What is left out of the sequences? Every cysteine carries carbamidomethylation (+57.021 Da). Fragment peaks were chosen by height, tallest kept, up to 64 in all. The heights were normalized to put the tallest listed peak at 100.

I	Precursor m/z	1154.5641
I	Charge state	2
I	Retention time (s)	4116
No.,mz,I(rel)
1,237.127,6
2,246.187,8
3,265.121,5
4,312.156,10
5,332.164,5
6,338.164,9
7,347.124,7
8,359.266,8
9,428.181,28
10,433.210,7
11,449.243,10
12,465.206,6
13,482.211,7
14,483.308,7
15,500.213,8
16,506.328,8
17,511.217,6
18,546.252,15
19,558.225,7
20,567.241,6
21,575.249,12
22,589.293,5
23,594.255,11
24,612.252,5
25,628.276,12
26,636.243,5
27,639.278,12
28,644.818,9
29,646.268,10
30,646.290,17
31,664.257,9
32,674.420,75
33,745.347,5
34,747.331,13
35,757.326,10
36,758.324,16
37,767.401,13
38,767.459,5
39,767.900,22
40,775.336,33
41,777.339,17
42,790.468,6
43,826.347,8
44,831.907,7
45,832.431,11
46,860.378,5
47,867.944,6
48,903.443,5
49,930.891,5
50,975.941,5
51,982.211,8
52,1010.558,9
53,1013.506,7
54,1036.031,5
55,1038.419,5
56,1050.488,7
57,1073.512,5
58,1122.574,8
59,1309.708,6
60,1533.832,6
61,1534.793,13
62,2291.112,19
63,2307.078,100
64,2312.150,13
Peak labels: [(359.266, "y3"), (506.328, "y4"), (674.420, "y6"), (1122.574, "y10"), (767.401, "y14++"), (831.907, "y15++"), (265.121, "b2"), (428.181, "b3"), (575.249, "b4"), (646.290, "b5"), (775.336, "b6"), (1013.506, "y18-H2O++"), (628.276, "b5-H2O"), (757.326, "b6-H2O"), (237.127, "a2"), (747.331, "a6"), (433.210, "VDFA internal"), (511.217, "YFAE internal"), (767.900, "y14++ iso1")]
Best candidate: TYYFAEPQSVDFADPAFLVK
Assignment confidence: 90%
Modifications: none; Error: +1.6 ppm; Intensity explained: 39%; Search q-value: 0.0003

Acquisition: The sample: extract: PBS wash with protease inhibitors. Proteins were proteolysed with trypsin. These spectra were measured on timsTOF Pro.